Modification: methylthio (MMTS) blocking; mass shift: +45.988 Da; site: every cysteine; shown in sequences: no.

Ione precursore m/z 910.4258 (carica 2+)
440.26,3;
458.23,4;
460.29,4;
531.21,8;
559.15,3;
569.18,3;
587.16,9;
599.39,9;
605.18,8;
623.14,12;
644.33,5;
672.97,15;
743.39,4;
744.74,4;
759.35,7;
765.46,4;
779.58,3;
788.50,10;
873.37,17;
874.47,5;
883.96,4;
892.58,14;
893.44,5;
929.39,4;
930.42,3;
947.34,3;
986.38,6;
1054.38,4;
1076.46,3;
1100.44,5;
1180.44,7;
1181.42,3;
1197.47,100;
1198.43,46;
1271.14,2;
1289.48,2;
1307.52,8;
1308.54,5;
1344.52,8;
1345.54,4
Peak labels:
- y4, 460.29
- y5, 531.21
- y6, 644.33
- y7, 759.35
- y8, 873.37
- y9, 986.38
- y10, 1100.44
- y11, 1197.47
- y11^2, 599.39
- y12, 1344.52
- y12^2, 672.97
- y15^2, 788.50
- b6, 623.14
- b9, 947.34
- b12, 1289.48
- y11-NH3, 1180.44
- b6-H2O, 605.18
- b9-H2O, 929.39
- y8+i, 874.47
- y11-NH3+i, 1181.42
- y11+i, 1198.43
- y12+i, 1345.54
ID: EDSGSFPNLNDLAQNAK
Posterior probability: 99%
Also possible: -
Elemental formula: C76H118N22O30; Monoisotopic mass: 1818.8384 Da; Intensity explained: 77%; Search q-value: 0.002; Protein: 27 kDa hemolymph protein (BEMITA_LOCUS8432, A0A9P0CEU1); Species: Bemisia tabaci

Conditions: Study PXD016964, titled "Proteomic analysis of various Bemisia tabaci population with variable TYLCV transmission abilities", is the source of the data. This one is from Bemisia tabaci. Sample details: material: whole adult insects; medium: cotton seedlings. Peptides were produced with trypsin as the protease. Note that the instrument was LTQ Orbitrap Velos. Low-resolution MS/MS; allow 0.5 m/z on fragment masses.